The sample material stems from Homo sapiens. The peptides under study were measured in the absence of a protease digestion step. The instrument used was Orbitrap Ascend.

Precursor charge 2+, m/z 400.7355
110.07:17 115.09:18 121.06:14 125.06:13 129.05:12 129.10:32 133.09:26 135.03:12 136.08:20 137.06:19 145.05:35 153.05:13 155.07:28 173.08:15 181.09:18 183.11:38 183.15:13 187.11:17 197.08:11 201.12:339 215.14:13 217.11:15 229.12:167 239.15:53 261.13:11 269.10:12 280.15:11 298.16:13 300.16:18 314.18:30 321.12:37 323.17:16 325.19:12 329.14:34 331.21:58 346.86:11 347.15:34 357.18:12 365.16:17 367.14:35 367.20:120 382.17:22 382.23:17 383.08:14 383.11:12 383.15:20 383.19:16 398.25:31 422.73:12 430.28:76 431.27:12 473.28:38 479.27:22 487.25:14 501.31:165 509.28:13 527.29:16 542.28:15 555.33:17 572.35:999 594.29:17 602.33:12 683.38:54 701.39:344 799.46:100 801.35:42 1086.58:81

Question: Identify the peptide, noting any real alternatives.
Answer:
* VEAAVRGV (99%)

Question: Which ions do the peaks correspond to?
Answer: 331.21 y3 | 430.28 y4 | 501.31 y5 | 572.35 y6 | 701.39 y7 | 229.12 b2 | 300.16 b3 | 683.38 b7 | 314.18 y3-NH3 | 555.33 y6-NH3 | 201.12 a2 | 398.25 int. AAVR

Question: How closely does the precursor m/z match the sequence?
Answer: theoretical_mz=400.7349; error=+1.6 ppm.

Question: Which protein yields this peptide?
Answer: Centromere protein X (CENPX, A8MT69), residues 47 to 54.

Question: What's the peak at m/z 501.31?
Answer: The peak at m/z 501.31 is y5: the last 5 residues (AVRGV), charge 1+.

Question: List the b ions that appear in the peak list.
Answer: b2, b3 and b7.